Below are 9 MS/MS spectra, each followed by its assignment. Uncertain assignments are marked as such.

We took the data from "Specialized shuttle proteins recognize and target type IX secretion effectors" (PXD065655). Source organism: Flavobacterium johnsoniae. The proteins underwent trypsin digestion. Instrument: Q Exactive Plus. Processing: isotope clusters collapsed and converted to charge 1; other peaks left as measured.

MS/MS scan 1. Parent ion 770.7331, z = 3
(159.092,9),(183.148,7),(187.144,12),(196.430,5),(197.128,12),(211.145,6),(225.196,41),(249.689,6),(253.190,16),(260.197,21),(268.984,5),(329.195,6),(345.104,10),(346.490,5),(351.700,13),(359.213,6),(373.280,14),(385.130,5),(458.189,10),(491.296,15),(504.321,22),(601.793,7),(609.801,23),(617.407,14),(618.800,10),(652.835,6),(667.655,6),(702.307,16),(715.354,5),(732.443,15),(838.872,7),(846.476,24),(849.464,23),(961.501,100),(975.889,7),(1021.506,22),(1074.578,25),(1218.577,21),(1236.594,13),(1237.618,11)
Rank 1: unknown

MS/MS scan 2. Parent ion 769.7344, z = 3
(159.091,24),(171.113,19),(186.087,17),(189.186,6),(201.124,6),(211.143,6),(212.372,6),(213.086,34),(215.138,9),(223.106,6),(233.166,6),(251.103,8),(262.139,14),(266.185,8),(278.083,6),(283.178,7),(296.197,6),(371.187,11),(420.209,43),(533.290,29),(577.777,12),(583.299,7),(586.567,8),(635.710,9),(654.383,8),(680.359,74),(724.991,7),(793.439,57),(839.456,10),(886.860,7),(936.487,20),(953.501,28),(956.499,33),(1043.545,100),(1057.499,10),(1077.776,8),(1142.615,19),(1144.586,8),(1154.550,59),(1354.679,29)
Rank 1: [Acetyl]-LKELQANNPDVSYLFLSADK
Assignment confidence: 0.65
Could also be: something else - 0.35
Annotated peaks:
(159.091,24) unassigned,(171.113,19) unassigned,(186.087,17) int. AN,(189.186,6) unassigned,(201.124,6) int. LS,(211.143,6) unassigned,(212.372,6) unassigned,(213.086,34) int. PD,(215.138,9) unassigned,(223.106,6) int. SY-CO,(233.166,6) unassigned,(251.103,8) int. SY,(262.139,14) y2,(266.185,8) b2-H2O,(278.083,6) unassigned,(283.178,7) unassigned,(296.197,6) unassigned,(371.187,11) unassigned,(420.209,43) y4,(533.290,29) y5,(577.777,12) unassigned,(583.299,7) b10++,(586.567,8) unassigned,(635.710,9) unassigned,(654.383,8) b5,(680.359,74) y6,(724.991,7) unassigned,(793.439,57) y7,(839.456,10) b7,(886.860,7) unassigned,(936.487,20) b8-NH3,(953.501,28) b8,(956.499,33) y8,(1043.545,100) y9,(1057.499,10) unassigned,(1077.776,8) unassigned,(1142.615,19) y10,(1144.586,8) unassigned,(1154.550,59) unassigned,(1354.679,29) y12

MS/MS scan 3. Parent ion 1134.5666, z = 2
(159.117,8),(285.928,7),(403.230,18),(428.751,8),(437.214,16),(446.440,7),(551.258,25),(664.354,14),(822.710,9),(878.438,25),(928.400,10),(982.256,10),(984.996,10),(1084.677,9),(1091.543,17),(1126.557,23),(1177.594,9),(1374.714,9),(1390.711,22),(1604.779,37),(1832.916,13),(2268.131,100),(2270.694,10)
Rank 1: unassigned

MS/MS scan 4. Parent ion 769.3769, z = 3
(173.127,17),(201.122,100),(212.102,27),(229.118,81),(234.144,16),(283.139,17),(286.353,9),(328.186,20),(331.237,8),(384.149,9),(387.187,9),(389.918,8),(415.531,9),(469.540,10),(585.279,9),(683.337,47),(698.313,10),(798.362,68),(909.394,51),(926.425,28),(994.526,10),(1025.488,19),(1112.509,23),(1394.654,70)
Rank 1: DIVTADPSLPNASVQN[Deamidated]GTQYSK
Assignment confidence: 0.90
Elemental formula: C98H156N26O38; Bond coverage: 9 of 21; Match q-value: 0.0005; From protein: Iron complex outermembrane recepter protein (SAMN05444388_11291, A0A1M5TY00)
Annotated peaks:
(173.127,17) unassigned,(201.122,100) a2,(212.102,27) int. PN,(229.118,81) b2,(234.144,16) y2,(283.139,17) int. PNA,(286.353,9) unassigned,(328.186,20) b3,(331.237,8) unassigned,(384.149,9) unassigned,(387.187,9) int. VTAD,(389.918,8) unassigned,(415.531,9) unassigned,(469.540,10) unassigned,(585.279,9) unassigned,(683.337,47) y6,(698.313,10) unassigned,(798.362,68) y7,(909.394,51) y8-NH3,(926.425,28) y8,(994.526,10) unassigned,(1025.488,19) y9,(1112.509,23) y10,(1394.654,70) y13

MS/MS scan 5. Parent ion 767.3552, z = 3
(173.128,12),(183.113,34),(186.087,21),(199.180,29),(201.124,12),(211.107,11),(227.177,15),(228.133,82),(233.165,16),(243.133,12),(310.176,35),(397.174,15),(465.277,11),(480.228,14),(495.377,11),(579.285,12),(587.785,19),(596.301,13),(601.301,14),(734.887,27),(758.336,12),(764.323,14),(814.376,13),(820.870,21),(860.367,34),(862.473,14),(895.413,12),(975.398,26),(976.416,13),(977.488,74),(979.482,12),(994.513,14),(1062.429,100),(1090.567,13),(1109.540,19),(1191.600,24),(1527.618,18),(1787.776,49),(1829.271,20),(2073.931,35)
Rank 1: INADVFIDNHVSN[Deamidated]GSDYQYK
Assignment confidence: 0.90
Elemental formula: C101H146N26O36; Bond coverage: 9 of 19; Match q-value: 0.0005
Annotated peaks:
(173.128,12) unassigned,(183.113,34) unassigned,(186.087,21) int. NA,(199.180,29) unassigned,(201.124,12) unassigned,(211.107,11) b2-NH3,(227.177,15) unassigned,(228.133,82) b2,(233.165,16) unassigned,(243.133,12) unassigned,(310.176,35) y2,(397.174,15) b4-NH3,(465.277,11) unassigned,(480.228,14) unassigned,(495.377,11) unassigned,(579.285,12) unassigned,(587.785,19) unassigned,(596.301,13) unassigned,(601.301,14) y4,(734.887,27) unassigned,(758.336,12) unassigned,(764.323,14) y13++,(814.376,13) unassigned,(820.870,21) y14++,(860.367,34) y7,(862.473,14) unassigned,(895.413,12) unassigned,(975.398,26) y8,(976.416,13) unassigned,(977.488,74) unassigned,(979.482,12) unassigned,(994.513,14) unassigned,(1062.429,100) y9,(1090.567,13) unassigned,(1109.540,19) unassigned,(1191.600,24) unassigned,(1527.618,18) y13,(1787.776,49) y15,(1829.271,20) unassigned,(2073.931,35) unassigned

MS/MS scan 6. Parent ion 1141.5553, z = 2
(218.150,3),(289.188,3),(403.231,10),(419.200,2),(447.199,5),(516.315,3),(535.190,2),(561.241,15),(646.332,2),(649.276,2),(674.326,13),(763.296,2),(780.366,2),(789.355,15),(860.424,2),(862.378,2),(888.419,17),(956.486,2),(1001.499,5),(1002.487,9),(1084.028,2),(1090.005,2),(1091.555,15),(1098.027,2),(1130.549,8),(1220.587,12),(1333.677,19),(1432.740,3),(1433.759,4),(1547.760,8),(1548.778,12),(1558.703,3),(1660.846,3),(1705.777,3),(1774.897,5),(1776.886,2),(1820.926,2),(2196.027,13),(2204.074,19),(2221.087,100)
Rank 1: DYDLEN[Deamidated]VVDAYFLDLIAHR
Assignment confidence: 0.45
Could also be: DYDLENVVDAYFLDLIAHR as its M+1 isotope - 0.05; something else - 0.50
Deamidation and a 13C precursor both add about 1 Da.
Annotated peaks, assuming the first:
(218.150,3) unassigned,(289.188,3) unassigned,(403.231,10) unassigned,(419.200,2) unassigned,(447.199,5) unassigned,(516.315,3) unassigned,(535.190,2) unassigned,(561.241,15) unassigned,(646.332,2) unassigned,(649.276,2) unassigned,(674.326,13) unassigned,(763.296,2) unassigned,(780.366,2) unassigned,(789.355,15) unassigned,(860.424,2) unassigned,(862.378,2) unassigned,(888.419,17) unassigned,(956.486,2) unassigned,(1001.499,5) unassigned,(1002.487,9) unassigned,(1084.028,2) y18++,(1090.005,2) unassigned,(1091.555,15) unassigned,(1098.027,2) unassigned,(1130.549,8) unassigned,(1220.587,12) unassigned,(1333.677,19) y11,(1432.740,3) y12,(1433.759,4) unassigned,(1547.760,8) unassigned,(1548.778,12) unassigned,(1558.703,3) b13,(1660.846,3) unassigned,(1705.777,3) unassigned,(1774.897,5) unassigned,(1776.886,2) unassigned,(1820.926,2) unassigned,(2196.027,13) unassigned,(2204.074,19) unassigned,(2221.087,100) unassigned

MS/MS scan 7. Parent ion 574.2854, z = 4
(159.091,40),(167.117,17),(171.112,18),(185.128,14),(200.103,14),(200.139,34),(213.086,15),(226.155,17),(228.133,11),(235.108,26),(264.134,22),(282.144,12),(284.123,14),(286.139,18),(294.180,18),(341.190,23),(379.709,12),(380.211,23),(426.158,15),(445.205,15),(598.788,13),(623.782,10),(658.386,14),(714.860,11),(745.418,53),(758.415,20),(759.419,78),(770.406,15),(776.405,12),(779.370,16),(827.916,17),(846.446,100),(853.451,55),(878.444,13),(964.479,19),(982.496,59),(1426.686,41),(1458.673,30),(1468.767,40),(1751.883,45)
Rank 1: EDAAGVPDAPSHFQHTAGLVFK
Assignment confidence: 0.60
Could also be: something else - 0.40
Annotated peaks:
(159.091,40) unassigned,(167.117,17) unassigned,(171.112,18) unassigned,(185.128,14) unassigned,(200.103,14) unassigned,(200.139,34) unassigned,(213.086,15) unassigned,(226.155,17) unassigned,(228.133,11) unassigned,(235.108,26) unassigned,(264.134,22) unassigned,(282.144,12) unassigned,(284.123,14) unassigned,(286.139,18) unassigned,(294.180,18) y2,(341.190,23) unassigned,(379.709,12) unassigned,(380.211,23) unassigned,(426.158,15) b5-H2O,(445.205,15) unassigned,(598.788,13) unassigned,(623.782,10) unassigned,(658.386,14) unassigned,(714.860,11) unassigned,(745.418,53) unassigned,(758.415,20) unassigned,(759.419,78) unassigned,(770.406,15) y14++,(776.405,12) unassigned,(779.370,16) unassigned,(827.916,17) y15++,(846.446,100) unassigned,(853.451,55) unassigned,(878.444,13) unassigned,(964.479,19) unassigned,(982.496,59) unassigned,(1426.686,41) unassigned,(1458.673,30) unassigned,(1468.767,40) y13,(1751.883,45) y16

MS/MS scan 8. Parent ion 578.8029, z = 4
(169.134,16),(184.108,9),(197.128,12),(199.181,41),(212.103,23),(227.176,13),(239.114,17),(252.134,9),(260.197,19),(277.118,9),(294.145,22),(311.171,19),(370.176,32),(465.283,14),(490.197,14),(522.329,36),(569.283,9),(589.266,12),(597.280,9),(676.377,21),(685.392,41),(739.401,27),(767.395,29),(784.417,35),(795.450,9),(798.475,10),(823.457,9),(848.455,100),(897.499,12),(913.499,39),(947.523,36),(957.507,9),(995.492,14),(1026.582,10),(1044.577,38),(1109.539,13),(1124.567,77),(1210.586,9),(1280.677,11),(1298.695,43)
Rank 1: no peptide assigned

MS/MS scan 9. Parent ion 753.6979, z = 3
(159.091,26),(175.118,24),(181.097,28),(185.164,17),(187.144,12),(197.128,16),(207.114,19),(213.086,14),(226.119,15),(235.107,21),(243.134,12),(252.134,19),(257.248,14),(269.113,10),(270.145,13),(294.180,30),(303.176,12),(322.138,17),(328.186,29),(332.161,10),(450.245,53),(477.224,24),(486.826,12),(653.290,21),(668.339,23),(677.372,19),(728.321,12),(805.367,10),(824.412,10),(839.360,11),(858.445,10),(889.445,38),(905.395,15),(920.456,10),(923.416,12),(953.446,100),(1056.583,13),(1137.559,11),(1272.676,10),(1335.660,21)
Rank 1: YASAGDGSTIPTAIEM[Oxidation]QVFQR as its M+1 isotope
Assignment confidence: 0.99
Elemental formula: C97H152N26O34S; Bond coverage: 10 of 20; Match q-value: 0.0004; From protein: Iron complex outermembrane recepter protein (SAMN05444388_11214, A0A1M5TRN1)
Annotated peaks:
(159.091,26) unassigned,(175.118,24) y1,(181.097,28) unassigned,(185.164,17) unassigned,(187.144,12) unassigned,(197.128,16) unassigned,(207.114,19) a2,(213.086,14) unassigned,(226.119,15) unassigned,(235.107,21) b2,(243.134,12) int. IE,(252.134,19) int. PTA-H2O,(257.248,14) unassigned,(269.113,10) unassigned,(270.145,13) int. PTA,(294.180,30) unassigned,(303.176,12) y2,(322.138,17) b3,(328.186,29) unassigned,(332.161,10) unassigned,(450.245,53) y3,(477.224,24) y7++,(486.826,12) unassigned,(653.290,21) unassigned,(668.339,23) y11++,(677.372,19) y5,(728.321,12) unassigned,(805.367,10) unassigned,(824.412,10) y6,(839.360,11) unassigned,(858.445,10) unassigned,(889.445,38) y7-CH4SO,(905.395,15) b10-H2O,(920.456,10) unassigned,(923.416,12) b10,(953.446,100) y7,(1056.583,13) unassigned,(1137.559,11) y9,(1272.676,10) unassigned,(1335.660,21) y11